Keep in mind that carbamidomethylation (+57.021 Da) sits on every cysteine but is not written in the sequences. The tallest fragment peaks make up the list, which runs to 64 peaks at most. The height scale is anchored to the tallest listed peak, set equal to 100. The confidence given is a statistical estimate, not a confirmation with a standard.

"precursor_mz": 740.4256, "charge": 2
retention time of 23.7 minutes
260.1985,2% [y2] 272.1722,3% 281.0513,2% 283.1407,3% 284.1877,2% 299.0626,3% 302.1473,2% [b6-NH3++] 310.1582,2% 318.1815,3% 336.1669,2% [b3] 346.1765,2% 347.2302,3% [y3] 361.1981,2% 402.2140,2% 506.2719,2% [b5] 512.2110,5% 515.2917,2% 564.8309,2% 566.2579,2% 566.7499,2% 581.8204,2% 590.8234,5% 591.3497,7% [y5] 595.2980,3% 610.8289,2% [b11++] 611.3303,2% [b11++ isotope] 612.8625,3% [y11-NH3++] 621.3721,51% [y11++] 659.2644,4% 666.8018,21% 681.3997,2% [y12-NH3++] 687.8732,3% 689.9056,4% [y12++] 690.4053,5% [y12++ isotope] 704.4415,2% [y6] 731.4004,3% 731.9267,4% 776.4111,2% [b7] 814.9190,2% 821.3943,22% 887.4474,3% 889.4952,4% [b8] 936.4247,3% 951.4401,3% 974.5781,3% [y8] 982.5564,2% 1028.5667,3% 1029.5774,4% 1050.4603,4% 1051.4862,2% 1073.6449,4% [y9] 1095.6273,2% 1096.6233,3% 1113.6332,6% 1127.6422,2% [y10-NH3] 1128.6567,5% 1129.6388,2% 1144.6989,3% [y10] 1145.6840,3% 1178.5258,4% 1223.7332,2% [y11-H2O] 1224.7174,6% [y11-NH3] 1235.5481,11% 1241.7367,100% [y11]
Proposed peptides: {"THPAVNRLPFSLK": "almost certain, 99%"}
Modifications: none
Error: +0.6 ppm
Cleavages seen: 9 of 12
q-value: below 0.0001
Protein match: Aconitate hydratase (acnA, Q1DCK3)
Residues: 29-41

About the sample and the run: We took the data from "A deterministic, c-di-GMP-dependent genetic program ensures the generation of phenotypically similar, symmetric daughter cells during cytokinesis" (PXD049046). Derived from Myxococcus xanthus. Sample conditions: material: cells; treatment: biotin 100 µM and cephalexin 35 µg/ml; time: 4 h; medium: 1% CTT liquid medium; extract: streptavidin enrichment of biotinylated proteins, on-bead tryptic digest. Cleavage enzyme: trypsin. Fragmentation: HCD; instrument: Orbitrap Exploris 480.